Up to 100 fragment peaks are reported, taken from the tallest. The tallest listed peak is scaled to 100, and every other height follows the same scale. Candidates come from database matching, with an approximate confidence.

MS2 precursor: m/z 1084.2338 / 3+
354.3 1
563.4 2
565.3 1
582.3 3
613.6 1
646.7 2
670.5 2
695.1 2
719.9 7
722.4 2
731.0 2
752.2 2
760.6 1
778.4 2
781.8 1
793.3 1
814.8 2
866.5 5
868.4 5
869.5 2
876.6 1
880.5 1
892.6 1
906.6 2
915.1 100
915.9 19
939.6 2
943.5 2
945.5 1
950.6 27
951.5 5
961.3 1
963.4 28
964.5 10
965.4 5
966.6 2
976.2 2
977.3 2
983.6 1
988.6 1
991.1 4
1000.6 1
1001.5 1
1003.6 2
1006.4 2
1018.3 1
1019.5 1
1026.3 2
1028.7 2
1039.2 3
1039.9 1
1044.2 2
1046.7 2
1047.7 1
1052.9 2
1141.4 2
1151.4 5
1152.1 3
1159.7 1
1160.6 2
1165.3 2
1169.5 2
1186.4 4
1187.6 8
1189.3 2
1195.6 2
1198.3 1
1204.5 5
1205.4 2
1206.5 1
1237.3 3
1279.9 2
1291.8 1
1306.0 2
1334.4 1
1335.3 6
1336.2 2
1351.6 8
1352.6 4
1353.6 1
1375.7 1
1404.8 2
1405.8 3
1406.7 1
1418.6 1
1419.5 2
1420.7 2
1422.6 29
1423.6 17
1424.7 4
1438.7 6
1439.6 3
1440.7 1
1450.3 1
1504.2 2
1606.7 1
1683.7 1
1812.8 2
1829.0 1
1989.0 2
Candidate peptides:
1. VEPQQPVTANTSVAPPPVPTVDSAPTPTPEVK - 90%
Modifications: none
Calculated mass: 3249.6769 Da
Error: +0.8 ppm
Cleavages seen: 8 of 31
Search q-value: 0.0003
Protein's organism: Trypanosoma cruzi
Precursor neutral mass: 3249.680 Da
Residues the ladder does not order: V1-Q5, P6-V7, T8-V13, P16-V18, P19-A24, P25-T26, P27-K32
Peaks accounted for: {"y18²⁺": 915.1, "b14": 1422.6, "y19²⁺": 950.6, "b14 M+1": 1423.6, "b13": 1351.6, "y14²⁺": 719.9, "y27²⁺": 1335.3, "y17²⁺": 866.5, "y8": 868.4, "y20-H2O²⁺": 991.1, "b13 M+1": 1352.6, "b5": 582.3, "y25²⁺": 1237.3, "b18": 1812.8, "y8 M+1": 869.5, "b14-H2O": 1404.8, "y6": 670.5, "b7": 778.4}

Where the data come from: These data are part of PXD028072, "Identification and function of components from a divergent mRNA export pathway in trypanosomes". The sample under study is from Trypanosoma cruzi Dm28c. The digest was prepared with trypsin. Spectra from LTQ Orbitrap XL ETD. Fragment masses are of low resolution, good to about 0.5 m/z.